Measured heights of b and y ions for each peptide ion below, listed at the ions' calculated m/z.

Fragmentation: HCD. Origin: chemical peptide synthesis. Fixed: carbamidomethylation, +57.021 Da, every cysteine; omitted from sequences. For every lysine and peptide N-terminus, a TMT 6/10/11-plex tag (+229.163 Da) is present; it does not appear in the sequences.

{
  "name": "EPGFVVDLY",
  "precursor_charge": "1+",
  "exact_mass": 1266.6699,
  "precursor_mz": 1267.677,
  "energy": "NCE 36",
  "moz": [295.165,359.213,456.266,513.287,660.355,759.424,858.492,909.472,973.519,1086.603],
  "h": [1,100,8,25,64,25,7,2,26,1],
  "ion": ["y2","b1","b2","b3","b4","b5","b6","y8","b7","b8"]
}

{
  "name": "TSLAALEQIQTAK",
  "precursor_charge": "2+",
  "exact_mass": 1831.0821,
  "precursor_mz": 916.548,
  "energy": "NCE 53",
  "moz": [331.218,376.276,418.250,447.313,531.334,548.361,602.371,673.408,676.419,786.492,915.535,1043.593],
  "h": [66,20,100,10,63,5,68,39,1,9,5,1],
  "ion": ["b1","y1","b2","y2","b3","y3","b4","b5","y4","b6","b7","b8"]
}

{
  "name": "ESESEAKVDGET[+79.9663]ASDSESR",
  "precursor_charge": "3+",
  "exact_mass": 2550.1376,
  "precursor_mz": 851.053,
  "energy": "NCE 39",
  "moz": [175.119,262.151,359.213,446.245,478.226,575.287,610.332,659.866,662.319,680.285,717.380,751.322,791.362,810.412,862.399,1037.467],
  "h": [25,59,25,12,72,14,23,12,7,11,100,22,22,12,9,5],
  "ion": ["y1","y2","b1","b2","y4","b3","b7^2","b8^2","b4","y6","b9^2","y7","b5","b11^2","b6","b15^2"]
}